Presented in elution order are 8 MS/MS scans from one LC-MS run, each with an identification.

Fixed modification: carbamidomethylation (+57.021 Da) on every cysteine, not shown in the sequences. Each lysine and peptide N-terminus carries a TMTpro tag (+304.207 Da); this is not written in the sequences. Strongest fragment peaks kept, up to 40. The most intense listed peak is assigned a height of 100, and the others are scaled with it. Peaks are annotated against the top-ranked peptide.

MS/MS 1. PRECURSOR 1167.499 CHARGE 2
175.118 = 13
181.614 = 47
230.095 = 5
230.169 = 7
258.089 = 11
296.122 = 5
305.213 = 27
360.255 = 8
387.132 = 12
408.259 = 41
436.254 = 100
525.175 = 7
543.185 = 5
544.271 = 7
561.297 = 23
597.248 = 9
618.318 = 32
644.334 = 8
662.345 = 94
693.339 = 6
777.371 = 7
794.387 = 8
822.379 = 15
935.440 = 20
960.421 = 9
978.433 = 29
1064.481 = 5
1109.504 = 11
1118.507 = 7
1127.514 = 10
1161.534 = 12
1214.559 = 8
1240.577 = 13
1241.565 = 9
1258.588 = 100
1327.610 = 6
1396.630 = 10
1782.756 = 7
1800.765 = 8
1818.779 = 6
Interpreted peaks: 175.118 is y1 +R | 561.297 is y5 | 662.345 is y6 +T | 777.371 is y7 +D | 935.440 is y9 +SA | 1064.481 is y10 +E | 1161.534 is y11 +P | 1258.588 is y12 +P | 436.254 is b1 +M | 693.339 is b3 +PC | 822.379 is b4 +E | 544.271 is y5-NH3 | 644.334 is y6-H2O | 1240.577 is y12-H2O | 1241.565 is y12-NH3 | 1327.610 is y13-H3PO4 | 1800.765 is y17-H3PO4 | 978.433 is b6-H3PO4 | 408.259 is a1 | 794.387 is a4 | 1118.507 is precursor-H3PO4^2+ | 230.095 is internal PC-CO | 258.089 is internal PC | 387.132 is internal PCE | 597.248 is internal PPESAD | 305.213 is whole tag
Leading candidate: MPCESS[Phospho]PPESADTPTSTR
Chance of being right: 0.95
Cleavages seen: 11 of 17
Organism: Homo sapiens

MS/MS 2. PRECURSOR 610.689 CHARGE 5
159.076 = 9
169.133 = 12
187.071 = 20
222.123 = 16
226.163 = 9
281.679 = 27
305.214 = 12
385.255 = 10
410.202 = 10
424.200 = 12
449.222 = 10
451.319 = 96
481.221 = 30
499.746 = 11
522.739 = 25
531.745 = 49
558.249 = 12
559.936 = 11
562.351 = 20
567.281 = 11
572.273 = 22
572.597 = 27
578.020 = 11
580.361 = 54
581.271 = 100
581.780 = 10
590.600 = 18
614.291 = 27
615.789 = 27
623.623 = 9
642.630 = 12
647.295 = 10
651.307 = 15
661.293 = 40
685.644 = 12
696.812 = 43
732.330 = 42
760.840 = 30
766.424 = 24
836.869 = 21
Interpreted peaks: 451.319 is y1 +K | 226.163 is y1^2+ | 580.361 is y2 +E | 766.424 is y4 +GE | 424.200 is b4^2+ | 481.221 is b5^2+ +N | 531.745 is b6^2+ +T | 661.293 is b8^2+ +VC | 696.812 is b9^2+ +A | 732.330 is b10^2+ +A | 760.840 is b11^2+ +G | 562.351 is y2-H2O | 281.679 is y2-H2O^2+ | 522.739 is b6-H2O^2+ | 572.273 is b7-H2O^2+ | 159.076 is internal GT | 187.071 is internal GE | 305.214 is whole tag
Leading candidate: EM[Oxidation]EHNTVCAAGTS[Phospho]PVGEIGEEK
Chance of being right: 0.90
Runners-up: EM[Oxidation]EHNTVCAAGT[Phospho]SPVGEIGEEK, 0.10
Same sequence; the site is what is uncertain.
Cleavages seen: 10 of 21
Organism: Homo sapiens

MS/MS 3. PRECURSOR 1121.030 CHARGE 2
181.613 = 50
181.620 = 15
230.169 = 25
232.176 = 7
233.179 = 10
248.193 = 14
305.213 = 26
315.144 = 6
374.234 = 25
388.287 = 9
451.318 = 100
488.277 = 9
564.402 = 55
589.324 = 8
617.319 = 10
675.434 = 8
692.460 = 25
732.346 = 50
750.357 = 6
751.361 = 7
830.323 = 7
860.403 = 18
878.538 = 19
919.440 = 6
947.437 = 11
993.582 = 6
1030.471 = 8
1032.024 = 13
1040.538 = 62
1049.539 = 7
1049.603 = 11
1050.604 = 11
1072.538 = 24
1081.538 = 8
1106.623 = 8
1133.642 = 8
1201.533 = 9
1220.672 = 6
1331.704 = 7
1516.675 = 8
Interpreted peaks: 451.318 is y1 +K | 564.402 is y2 +I | 692.460 is y3 +Q | 878.538 is y4 +W | 1049.603 is y6 +GN | 830.323 is b4 | 675.434 is y3-NH3 | 488.277 is b2-H3PO4 | 617.319 is b3-H3PO4 | 732.346 is b4-H3PO4 | 860.403 is b5-H3PO4 | 947.437 is b6-H3PO4 | 315.144 is internal WQ | 305.213 is whole tag | 1050.604 is y6 iso1
Leading candidate: S[Phospho]NEDQSM[Oxidation]GNWQIK
Chance of being right: 0.99
Cleavages seen: 6 of 12
Organism: Homo sapiens

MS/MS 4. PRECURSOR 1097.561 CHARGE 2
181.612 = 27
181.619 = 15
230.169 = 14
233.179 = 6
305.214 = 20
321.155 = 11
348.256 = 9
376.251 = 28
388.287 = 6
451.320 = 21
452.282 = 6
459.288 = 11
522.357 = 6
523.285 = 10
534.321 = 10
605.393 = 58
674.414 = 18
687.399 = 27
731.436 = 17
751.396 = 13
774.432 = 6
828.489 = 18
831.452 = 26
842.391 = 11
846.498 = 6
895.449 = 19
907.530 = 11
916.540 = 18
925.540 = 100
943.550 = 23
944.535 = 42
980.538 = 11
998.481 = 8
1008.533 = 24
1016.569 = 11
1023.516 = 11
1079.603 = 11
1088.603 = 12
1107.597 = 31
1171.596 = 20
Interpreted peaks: 451.320 is y1 +K | 605.393 is y3 +PG | 1023.516 is y7 | 376.251 is b1 +A | 523.285 is b2 +M[Oxidation] | 751.396 is b4 +LD | 895.449 is b6 +SG | 1008.533 is b7 +I | 1171.596 is b8 +Y | 674.414 is y4-H3PO4 | 731.436 is y5-H3PO4 | 828.489 is y6-H3PO4 | 925.540 is y7-H3PO4 | 1088.603 is y8-H3PO4 | 459.288 is b2-CH4SO | 687.399 is b4-CH4SO | 774.432 is b5-CH4SO | 831.452 is b6-CH4SO | 944.535 is b7-CH4SO | 1107.597 is b8-CH4SO | 348.256 is a1 | 980.538 is a7 | 305.214 is whole tag
Leading candidate: AM[Oxidation]LDSGIYPPGS[Phospho]PGK
Chance of being right: 0.99
Cleavages seen: 8 of 14
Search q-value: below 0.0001
Organism: Homo sapiens

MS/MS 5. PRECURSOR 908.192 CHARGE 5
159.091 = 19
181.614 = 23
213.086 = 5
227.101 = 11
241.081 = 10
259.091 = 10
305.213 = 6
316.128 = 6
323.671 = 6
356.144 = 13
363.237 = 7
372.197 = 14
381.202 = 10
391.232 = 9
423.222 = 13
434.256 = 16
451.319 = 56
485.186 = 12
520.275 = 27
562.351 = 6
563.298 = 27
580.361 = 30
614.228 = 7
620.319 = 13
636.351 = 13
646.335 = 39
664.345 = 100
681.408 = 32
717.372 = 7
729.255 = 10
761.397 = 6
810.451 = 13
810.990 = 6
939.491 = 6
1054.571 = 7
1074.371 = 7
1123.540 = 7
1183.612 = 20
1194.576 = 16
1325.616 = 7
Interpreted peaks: 451.319 is y1 +K | 580.361 is y2 +E | 681.408 is y3 +T | 810.451 is y4 +E | 939.491 is y5 +E | 434.256 is b1 +E | 563.298 is b2 +E | 664.345 is b3 +T | 761.397 is b4 +P | 1054.571 is b7 +PPV | 1183.612 is b8 +E | 562.351 is y2-H2O | 1123.540 is y7-H3PO4 | 1194.576 is y8-H3PO4 | 1325.616 is y9-H3PO4 | 646.335 is b3-H2O | 636.351 is a3 | 227.101 is internal EP | 241.081 is internal EE-H2O | 259.091 is internal EE | 316.128 is internal WE | 356.144 is internal EPE | 391.232 is internal PPPV | 423.222 is internal PPVE | 485.186 is internal EPEE | 520.275 is internal PPPVE | 614.228 is internal PEEEE | 729.255 is internal PEEEED | 159.091 is immonium W | 305.213 is whole tag
Leading candidate: EETPPPVEPEEEEDTEDAGLDDWEAMAS[Phospho]DEETEK
Chance of being right: 0.90
Cleavages seen: 11 of 33
Organism: Homo sapiens

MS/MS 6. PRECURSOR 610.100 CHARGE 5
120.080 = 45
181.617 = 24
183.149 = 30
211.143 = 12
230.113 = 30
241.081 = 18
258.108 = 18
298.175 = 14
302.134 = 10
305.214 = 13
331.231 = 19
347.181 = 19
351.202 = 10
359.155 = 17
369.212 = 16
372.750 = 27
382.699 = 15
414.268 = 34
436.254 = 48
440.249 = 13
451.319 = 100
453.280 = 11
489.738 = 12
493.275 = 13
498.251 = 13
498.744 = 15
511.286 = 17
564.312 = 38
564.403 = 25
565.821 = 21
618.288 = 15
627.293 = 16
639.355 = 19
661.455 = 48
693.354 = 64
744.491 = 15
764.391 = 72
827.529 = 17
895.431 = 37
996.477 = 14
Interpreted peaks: 451.319 is y1 +K | 564.403 is y2 +I | 661.455 is y3 +P | 331.231 is y3^2+ | 436.254 is b1 +M | 564.312 is b2 +Q | 693.354 is b3 +E | 764.391 is b4 +A | 895.431 is b5 +M | 996.477 is b6 +T | 744.491 is y4-H3PO4 | 372.750 is y4-H3PO4^2+ | 183.149 is internal PI-CO | 211.143 is internal PI | 230.113 is internal TQ | 258.108 is internal QE | 302.134 is internal VSD | 359.155 is internal TQE | 120.080 is immonium F | 305.214 is whole tag
Leading candidate: MQEAMTQEVSDVFSDTTT[Phospho]PIK
Chance of being right: 0.98
Cleavages seen: 9 of 20
Organism: Homo sapiens

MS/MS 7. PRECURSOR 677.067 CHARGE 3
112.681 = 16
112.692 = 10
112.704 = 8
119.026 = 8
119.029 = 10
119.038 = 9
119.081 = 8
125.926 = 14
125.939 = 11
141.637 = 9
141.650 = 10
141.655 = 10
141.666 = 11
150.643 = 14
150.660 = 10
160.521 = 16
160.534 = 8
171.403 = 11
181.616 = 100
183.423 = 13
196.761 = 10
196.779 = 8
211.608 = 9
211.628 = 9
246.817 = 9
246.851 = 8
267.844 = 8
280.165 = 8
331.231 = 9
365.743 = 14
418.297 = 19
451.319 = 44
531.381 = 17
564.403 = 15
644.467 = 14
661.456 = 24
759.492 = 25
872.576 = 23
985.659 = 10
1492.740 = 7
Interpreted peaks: 451.319 is y1 +K | 564.403 is y2 +I | 661.456 is y3 +P | 331.231 is y3^2+ | 418.297 is b1 +I | 531.381 is b2 +I | 644.467 is b3 +L | 759.492 is b4 +D | 872.576 is b5 +L | 985.659 is b6 +I | 365.743 is y4-H3PO4^2+
Leading candidate: IILDLISES[Phospho]PIK
Chance of being right: 0.95
Cleavages seen: 9 of 11
Organism: Homo sapiens

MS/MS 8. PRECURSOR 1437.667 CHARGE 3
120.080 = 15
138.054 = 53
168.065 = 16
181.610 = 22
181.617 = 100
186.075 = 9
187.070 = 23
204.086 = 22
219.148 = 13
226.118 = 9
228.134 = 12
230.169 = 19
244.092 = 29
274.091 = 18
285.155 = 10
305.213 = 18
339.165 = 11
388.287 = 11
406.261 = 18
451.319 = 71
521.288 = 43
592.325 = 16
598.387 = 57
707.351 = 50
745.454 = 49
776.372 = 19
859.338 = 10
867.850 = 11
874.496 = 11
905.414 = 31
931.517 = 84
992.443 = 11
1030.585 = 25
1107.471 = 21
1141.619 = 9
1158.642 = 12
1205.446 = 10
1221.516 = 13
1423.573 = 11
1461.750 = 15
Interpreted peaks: 451.319 is y1 +K | 598.387 is y2 +F | 745.454 is y3 +F | 874.496 is y4 +E | 931.517 is y5 +G | 1030.585 is y6 +V | 1158.642 is y7 +Q | 1461.750 is y10 +STD | 406.261 is b1 +T | 521.288 is b2 +D | 592.325 is b3 +A | 707.351 is b4 +D | 1205.446 is b8 | 1141.619 is y7-NH3 | 776.372 is b5-H3PO4 | 905.414 is b6-H3PO4 | 992.443 is b7-H3PO4 | 1107.471 is b8-H3PO4 | 1221.516 is b9-H3PO4 | 1423.573 is b11-H3PO4 | 187.070 is internal DA | 228.134 is internal VQ | 244.092 is internal DQ | 285.155 is internal VQG | 120.080 is immonium F | 305.213 is whole tag
Leading candidate: TDADS[Phospho]ESDNSDNNTIFVQGLGEGVSTDQVGEFFK
Chance of being right: 0.85
Runners-up: TDADSES[Phospho]DNSDNNTIFVQGLGEGVSTDQVGEFFK, 0.15
Same sequence; the site is what is uncertain.
Cleavages seen: 13 of 33
Organism: Homo sapiens

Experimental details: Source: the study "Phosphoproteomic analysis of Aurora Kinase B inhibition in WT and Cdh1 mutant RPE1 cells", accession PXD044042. Taxon: Homo sapiens. Conditions of this sample: strain: RPE1; material: cells; tmt mix: wild type and Cdh1 mutant, barasertib and untreated. The enzyme used for digestion was trypsin. Fragment spectra were generated by HCD and measured on Orbitrap Eclipse.